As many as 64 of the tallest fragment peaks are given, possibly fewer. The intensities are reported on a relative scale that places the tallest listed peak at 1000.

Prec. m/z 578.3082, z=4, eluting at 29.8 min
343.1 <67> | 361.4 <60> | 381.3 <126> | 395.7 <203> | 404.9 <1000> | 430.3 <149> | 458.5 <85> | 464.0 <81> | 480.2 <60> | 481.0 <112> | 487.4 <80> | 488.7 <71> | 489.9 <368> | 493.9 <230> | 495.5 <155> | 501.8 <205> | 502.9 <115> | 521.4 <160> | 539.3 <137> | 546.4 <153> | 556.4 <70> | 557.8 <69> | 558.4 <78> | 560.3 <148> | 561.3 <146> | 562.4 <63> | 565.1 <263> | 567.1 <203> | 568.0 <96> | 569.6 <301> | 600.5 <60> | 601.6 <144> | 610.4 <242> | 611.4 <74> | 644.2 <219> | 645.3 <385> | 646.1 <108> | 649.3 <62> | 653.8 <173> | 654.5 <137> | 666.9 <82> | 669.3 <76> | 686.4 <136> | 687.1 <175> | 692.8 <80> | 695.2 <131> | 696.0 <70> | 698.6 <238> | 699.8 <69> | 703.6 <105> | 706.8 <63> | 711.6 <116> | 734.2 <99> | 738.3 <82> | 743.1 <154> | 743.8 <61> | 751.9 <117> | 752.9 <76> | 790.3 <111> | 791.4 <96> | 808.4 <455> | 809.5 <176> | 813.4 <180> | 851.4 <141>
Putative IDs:
1) C[+57.0215]GYTKPTPVQSLGIPTALNHR - very strong, 99%
Mods: carbamidomethylation on C1
Molecular formula: C101H164N30O30S
Theoretical neutral mass: 2309.1950 Da
Error: +3.7 ppm
Share of listed intensity explained: 31%
Neutral mass: 2309.204 Da
Order not shown by the fragments: C1-Y3, T4-P8, V9-Q10, G13-P15, T16-A17, L18-R21
Matched peaks:
ion	m/z
b7^2 or y7^2	404.9
y7 or b7	808.4
y9^2	489.9
b10^2	567.1
y10^2	546.4
y16^2 or b16^2	851.4
y4	539.3
b3	381.3
b14^2 or y14^2	751.9
y6	711.6
y13^2	703.6
b12^2	666.9

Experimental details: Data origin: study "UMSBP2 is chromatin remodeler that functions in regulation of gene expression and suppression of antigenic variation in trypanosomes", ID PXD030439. The sample under study is from Trypanosoma brucei. Sample details: material: cell lysate; treatment: affinity pull-down with TbUMSBP2 bait; extract: high-salt eluate, SDS-PAGE gel band, tryptic digest. The sample was digested using trypsin. Acquisition details: instrument LTQ Orbitrap, fragmentation CID. MS2 resolution: low (0.5 m/z tolerance).